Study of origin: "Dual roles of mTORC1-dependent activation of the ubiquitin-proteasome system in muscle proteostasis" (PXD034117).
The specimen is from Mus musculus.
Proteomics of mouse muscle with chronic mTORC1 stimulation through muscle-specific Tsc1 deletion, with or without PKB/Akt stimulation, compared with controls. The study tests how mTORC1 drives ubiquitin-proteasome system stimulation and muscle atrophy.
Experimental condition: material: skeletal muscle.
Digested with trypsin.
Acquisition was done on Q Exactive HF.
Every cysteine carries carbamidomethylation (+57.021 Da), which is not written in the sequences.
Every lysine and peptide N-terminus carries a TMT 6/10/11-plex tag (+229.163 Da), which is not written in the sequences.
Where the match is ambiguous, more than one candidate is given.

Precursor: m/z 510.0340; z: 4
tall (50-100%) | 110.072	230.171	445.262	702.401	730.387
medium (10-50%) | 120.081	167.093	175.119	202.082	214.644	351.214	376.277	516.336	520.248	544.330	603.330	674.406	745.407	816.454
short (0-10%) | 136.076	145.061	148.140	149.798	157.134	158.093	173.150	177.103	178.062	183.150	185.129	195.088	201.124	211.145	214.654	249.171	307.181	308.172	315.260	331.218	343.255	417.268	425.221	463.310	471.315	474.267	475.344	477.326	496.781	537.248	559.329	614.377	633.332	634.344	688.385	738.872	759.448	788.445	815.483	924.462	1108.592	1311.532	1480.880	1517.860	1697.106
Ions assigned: 175.12 (y1 +R) | 520.25 (y6) | 633.33 (y7 +L) | 730.39 (y8 +P) | 924.46 (y10 +GH) | 1108.59 (y12 +AL) | 331.22 (b1 +T) | 445.26 (b2 +N) | 544.33 (b3 +V) | 688.39 (b5 +SG) | 745.41 (b6 +G) | 1517.86 (b14) | 158.09 (y1-NH3) | 425.22 (y9-H2O++) | 417.27 (a2) | 516.34 (a3) | 145.06 (int. SG) | 157.13 (int. AI-CO) | 167.09 (int. GH-CO) | 183.15 (int. PL-CO) | 185.13 (int. AI) | 195.09 (int. GH) | 202.08 (int. SGG) | 211.15 (int. PL) | 308.17 (int. LGH) | 110.07 (H immonium) | 230.17 (tag ion)
What it could be:
1) TNVSGGAIALGHPLGGSGSR	0.99
Modified residues: only the fixed ones; Calculated mass: 2036.0966 Da; Precursor mass error: +5.1 ppm; Explained intensity: 59%; Cleavages seen: 11 of 19; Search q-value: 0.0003; Protein's organism: Mus musculus; Measured neutral mass: 2036.107 Da